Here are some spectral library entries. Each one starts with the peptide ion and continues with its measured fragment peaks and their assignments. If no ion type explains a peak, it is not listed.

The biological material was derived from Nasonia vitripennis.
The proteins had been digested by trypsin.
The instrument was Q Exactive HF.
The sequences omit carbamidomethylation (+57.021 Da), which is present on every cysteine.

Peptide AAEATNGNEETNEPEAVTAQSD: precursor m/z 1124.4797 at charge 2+
917.418[100] <y9>
1331.531[84] <b13>
331.124[74] <y3-H2O>
349.134[61] <y3>
1314.509[52] <b13-NH3>
521.218[51] <y5>
301.150[43] <TAQ internal>
298.139[41] <PEA internal>
200.103[40] <AQ internal>
227.102[33] <EP internal>
173.091[31] <AT internal>
1313.515[30] <b13-H2O>
858.356[25] <b9>
388.180[23] <TAQS internal>
332.108[23] <y3-NH3>
397.206[22] <PEAV internal>
987.397[22] <b10>
343.159[18] <b4>
558.252[18] <b6>
503.209[17] <y5-H2O>
1185.473[17] <b12-NH3>
841.338[17] <b9-NH3>
272.123[16] <b3>
615.278[9] <b7>
899.405[9] <y9-H2O>
221.076[9] <y2>
620.288[9] <y6>
426.197[9] <b5-H2O>
420.170[9] <y4>
1071.427[9] <b11-NH3>
1046.458[8] <y10>
900.386[8] <y9-NH3>
1727.735[8] <b17>
444.210[8] <b5>
1088.454[8] <b11>
216.099[7] <TN internal>
712.279[7] <b8-NH3>
402.162[7] <y4-H2O>
198.088[7] <TN-H2O internal>
498.253[7] <PEAVT internal>
1540.612[7] <b15-NH3>
1202.496[6] <b12>
504.197[6] <y5-NH3>
970.384[6] <b10-NH3>
1557.625[6] <b15>
1611.644[6] <b16-NH3>
272.159[6] <AVT internal>
403.147[6] <y4-NH3>
287.134[6] <ATN internal>
201.086[6] <AE internal>
183.075[6] <AE-H2O internal>
Estimated probability: 99%

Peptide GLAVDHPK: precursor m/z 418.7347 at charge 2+
143.118[100] <a2>
171.113[35] <b2>
86.097[27] <imm L/I>
666.356[22] <y6>
244.165[15] <y2>
423.198[11] <AVDH internal>
496.250[10] <y4>
595.319[10] <y5>
129.102[9] <y1-H2O>
242.149[9] <b3>
84.081[9] <imm K-NH3>
381.223[7] <y3>
333.682[7] <y6++>
253.091[5] <DH internal>
110.071[5] <imm H>
72.081[4] <imm V>
70.066[2] <imm P>
147.113[2] <y1>
225.097[2] <DH-CO internal>
185.129[2] <LA internal>
157.134[2] <LA-CO internal>
390.224[2] <y7++>
363.214[1] <y3-H2O>
226.154[1] <y2-H2O>
Estimated probability: 99%

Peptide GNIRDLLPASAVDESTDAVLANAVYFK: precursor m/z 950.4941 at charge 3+
782.451[100] <b7>
925.514[53] <y8>
812.429[40] <y7>
457.244[34] <y3>
1024.583[26] <y9>
741.393[25] <y6>
228.134[24] <NI internal>
1108.611[23] <b11>
200.139[21] <NI-CO internal>
1210.646[19] <y11>
1311.692[18] <y12>
1095.621[17] <y10>
1207.680[17] <b12>
294.181[16] <y2>
541.259[15] <PASAVD internal>
1398.721[14] <y13>
299.170[13] <LAN internal>
556.312[13] <y4>
545.804[12] <b11-H2O++>
1037.574[11] <b10>
1322.707[11] <b13>
1642.794[11] <y15>
238.118[10] <PAS-H2O internal>
754.458[9] <a7>
669.372[9] <b6>
256.129[9] <PAS internal>
510.286[8] <b10-H2O++>
627.353[8] <y5>
1451.756[7] <b14>
327.165[7] <PASA internal>
426.234[7] <PASAV internal>
245.075[6] <DE internal>
554.808[6] <b11++>
913.441[6] <b18++>
1527.765[5] <y14>
519.290[4] <b10++>
285.156[4] <b3>
1019.559[4] <b10-H2O>
904.446[4] <b18-H2O++>
604.339[4] <b12++>
962.974[4] <b19++>
941.468[3] <y18-H2O++>
398.238[3] <VLAN internal>
Estimated probability: 99%